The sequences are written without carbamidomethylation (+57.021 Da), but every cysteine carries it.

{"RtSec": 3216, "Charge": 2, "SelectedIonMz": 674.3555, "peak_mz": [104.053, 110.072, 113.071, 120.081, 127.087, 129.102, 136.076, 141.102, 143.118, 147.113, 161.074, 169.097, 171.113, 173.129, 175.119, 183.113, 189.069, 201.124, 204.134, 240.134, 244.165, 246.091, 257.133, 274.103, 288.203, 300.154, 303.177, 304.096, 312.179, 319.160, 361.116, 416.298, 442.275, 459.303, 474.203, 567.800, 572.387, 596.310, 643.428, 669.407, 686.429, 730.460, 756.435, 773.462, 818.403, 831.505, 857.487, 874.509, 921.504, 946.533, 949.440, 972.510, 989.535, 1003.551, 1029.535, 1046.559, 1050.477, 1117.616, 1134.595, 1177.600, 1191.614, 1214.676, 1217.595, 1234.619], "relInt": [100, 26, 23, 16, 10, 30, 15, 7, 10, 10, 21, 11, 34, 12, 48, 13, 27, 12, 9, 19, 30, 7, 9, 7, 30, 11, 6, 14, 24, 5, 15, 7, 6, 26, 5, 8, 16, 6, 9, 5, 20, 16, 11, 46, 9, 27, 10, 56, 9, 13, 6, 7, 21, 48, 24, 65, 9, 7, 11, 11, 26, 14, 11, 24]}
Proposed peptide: IGMGDTSNLK(+43.01)IR - 0.90
Modified residues: carbamylation on K10
Molecular formula: C55H98N18O19S
Monoisotopic mass: 1346.6976 Da
Precursor mass error: -0.9 ppm
Intensity explained: 56%
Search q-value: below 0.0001
Protein: Uncharacterized protein (DPMN_108715, A0A9D4K9F4)
Measured neutral mass: 1346.696 Da
Annotation: 104.053 (Imm-M) | 143.118 (a2) | 161.074 (int GM-CO) | 171.113 (b2) | 175.119 (y1) | 189.069 (int GM) | 246.091 (int GMG) | 274.103 (int GDT) | 288.203 (y2) | 304.096 (int MGD) | 361.116 (int GMGD) | 442.275 (y3-NH3) | 459.303 (y3) | 474.203 (b5) | 572.387 (y4) | 669.407 (y5-NH3) | 686.429 (y5) | 756.435 (y6-NH3) | 773.462 (y6) | 857.487 (y7-NH3) | 874.509 (y7) | 972.510 (y8-NH3) | 989.535 (y8) | 1029.535 (y9-NH3) | 1046.559 (y9) | 1177.600 (y10) | 1217.595 (y11-NH3) | 1234.619 (y11)

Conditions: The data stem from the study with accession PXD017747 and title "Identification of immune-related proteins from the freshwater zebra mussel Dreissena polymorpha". organism=Dreissena polymorpha. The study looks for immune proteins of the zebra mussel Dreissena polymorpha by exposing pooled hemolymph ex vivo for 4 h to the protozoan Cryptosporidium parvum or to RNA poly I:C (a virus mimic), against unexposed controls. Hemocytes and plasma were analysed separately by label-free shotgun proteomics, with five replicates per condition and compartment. The peptides result from digestion with trypsin. The data come from Q Exactive HF.